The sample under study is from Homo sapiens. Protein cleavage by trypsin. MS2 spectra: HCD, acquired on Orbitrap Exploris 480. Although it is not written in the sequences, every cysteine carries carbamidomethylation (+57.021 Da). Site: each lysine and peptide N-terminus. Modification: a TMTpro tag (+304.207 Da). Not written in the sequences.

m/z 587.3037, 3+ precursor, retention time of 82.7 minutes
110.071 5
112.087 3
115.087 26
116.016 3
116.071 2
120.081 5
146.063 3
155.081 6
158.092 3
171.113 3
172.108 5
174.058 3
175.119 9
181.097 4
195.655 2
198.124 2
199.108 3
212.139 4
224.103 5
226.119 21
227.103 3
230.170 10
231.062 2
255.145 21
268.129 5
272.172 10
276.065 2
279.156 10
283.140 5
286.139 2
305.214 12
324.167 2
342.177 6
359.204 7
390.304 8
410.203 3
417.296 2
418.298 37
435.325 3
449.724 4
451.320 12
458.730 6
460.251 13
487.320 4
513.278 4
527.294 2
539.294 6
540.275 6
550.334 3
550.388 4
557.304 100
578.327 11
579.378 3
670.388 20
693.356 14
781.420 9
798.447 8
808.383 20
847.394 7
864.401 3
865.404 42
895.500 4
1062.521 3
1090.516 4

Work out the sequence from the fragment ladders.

Neutral precursor mass: 1758.889 Da, from m/z 587.3037 at charge 3+.

y ladder, read from the C-terminal end, beginning with water plus a proton (19.018):
y1 175.119: +156.101 = R
y2 272.172: +97.053 = P
y3 359.204: +87.032 = S
y4 460.251: +101.047 = T
y5 557.304: +97.053 = P
y6 670.388: +113.084 = L/I
y7 798.447: +128.059 = Q
y8 895.500: +97.053 = P
The whole peptide (MH+) lies 864.40 above the last y ion, matching a stretch of undetermined residues

With a proton (1.007) as the starting point, the b ladder from the N-terminus reads:
b1 418.298: +417.291 = L/I with the terminal +304.21
b2 578.327: +160.029 = C(+57.02)
b3 693.356: +115.029 = D
b4 808.383: +115.027 = D
b5 865.404: +57.021 = G
b7 1090.516: +225.112 = a gap that could be P + Q

The matched peptide is LCDDGPQLPTSPR, calculated mass 1758.890 Da. The ladders do not distinguish L from I.

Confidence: 99%
Assigned peaks: 175.119 y1 +R | 272.172 y2 +P | 359.204 y3 +S | 460.251 y4 +T | 557.304 y5 +P | 279.156 y5²⁺ | 670.388 y6 +L | 798.447 y7 +Q | 895.500 y8 +P | 418.298 b1 +L | 578.327 b2 +C | 693.356 b3 +D | 808.383 b4 +D | 865.404 b5 +G | 1090.516 b7 +PQ | 158.092 y1-NH3 | 255.145 y2-NH3 | 342.177 y3-NH3 | 539.294 y5-H2O | 540.275 y5-NH3 | 781.420 y7-NH3 | 847.394 b5-H2O | 390.304 a1 | 550.334 a2 | 1062.521 a7 | 155.081 int GP | 171.113 int PT-CO | 181.097 int PT-H2O | 198.124 int PQ-CO | 199.108 int PT | 226.119 int PQ | 231.062 int DD | 268.129 int PTS-H2O | 276.065 int CD | 283.140 int GPQ | 286.139 int PTS | 112.087 Imm-R-NH3 | 305.214 whole tag